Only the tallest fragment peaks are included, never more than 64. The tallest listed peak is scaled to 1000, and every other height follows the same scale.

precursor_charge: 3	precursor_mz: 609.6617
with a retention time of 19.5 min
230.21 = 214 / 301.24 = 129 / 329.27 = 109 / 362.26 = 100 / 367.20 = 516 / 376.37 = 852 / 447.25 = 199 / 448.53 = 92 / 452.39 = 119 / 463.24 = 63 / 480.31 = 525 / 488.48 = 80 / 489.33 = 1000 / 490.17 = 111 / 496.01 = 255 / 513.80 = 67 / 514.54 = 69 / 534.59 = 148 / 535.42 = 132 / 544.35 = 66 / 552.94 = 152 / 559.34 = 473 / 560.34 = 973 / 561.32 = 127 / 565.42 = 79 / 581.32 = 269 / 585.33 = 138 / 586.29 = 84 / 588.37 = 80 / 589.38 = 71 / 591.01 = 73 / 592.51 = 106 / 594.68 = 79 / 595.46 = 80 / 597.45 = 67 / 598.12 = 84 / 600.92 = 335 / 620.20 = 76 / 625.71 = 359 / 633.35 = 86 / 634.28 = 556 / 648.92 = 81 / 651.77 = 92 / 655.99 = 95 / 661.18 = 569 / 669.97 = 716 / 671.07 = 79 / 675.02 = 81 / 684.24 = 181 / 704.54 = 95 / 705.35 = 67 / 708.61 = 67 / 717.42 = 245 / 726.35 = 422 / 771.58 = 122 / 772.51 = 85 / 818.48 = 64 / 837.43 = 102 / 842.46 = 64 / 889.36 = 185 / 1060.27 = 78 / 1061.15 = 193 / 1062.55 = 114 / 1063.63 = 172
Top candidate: MK[TMT6plex]AEDGENYAIK[TMT6plex]
Est. probability: 0.98
Monoisotopic mass: 1825.9650 Da | Error: -0.9 ppm | Matched intensity: 41% | Protein match: Tubulin-specific chaperone A (Tbca, P48428) | Protein positions: 40-51 | Species: Mus musculus | Observed mass: 1825.963 Da | Order not fixed by the main ion series: M1-E7, Y9-I11
Identified fragments: {"362.26": "y4(2+)", "376.37": "y1", "489.33": "y2 or b2", "496.01": "b7(2+)", "552.94": "b8(2+)", "560.34": "b3 or y3", "634.28": "y9(2+) or b9(2+)", "669.97": "y10(2+) or b10(2+)", "717.42": "b11-H2O(2+)", "726.35": "b11(2+)", "837.43": "y5"}

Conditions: The study covers Homo sapiens and Mus musculus. Sample conditions: material: sorted blood reticulocytes; method: TMT multiplexed, SPS-MS3 with FAIMS; fraction: BPRP fraction 10. The proteins were cleaved with trypsin. The spectra were recorded with CID fragmentation. Low-resolution MS/MS; allow 0.5 m/z on fragment masses.